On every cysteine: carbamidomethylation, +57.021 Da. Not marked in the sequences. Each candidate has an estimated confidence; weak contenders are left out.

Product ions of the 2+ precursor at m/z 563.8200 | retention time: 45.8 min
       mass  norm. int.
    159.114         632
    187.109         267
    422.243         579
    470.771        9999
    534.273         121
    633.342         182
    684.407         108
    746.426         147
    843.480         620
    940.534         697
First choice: SVPPLVEVMR - 99%
Formula: C50H87N13O14S; Calculated monoisotopic mass: 1125.6216 Da; Explained intensity: 99%; Source protein: Basal cell adhesion molecule (BCAM, P50895); Residues: 36-45; Organism: Homo sapiens; Stretches of unproven order: S1-V2, E7-R10
Annotated peaks:
534.27: y4
633.34: y5
746.43: y6
843.48: y7
422.24: y7++
940.53: y8
470.77: y8++
187.11: b2
159.11: a2

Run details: Species: Homo sapiens. Fragmentation | HCD.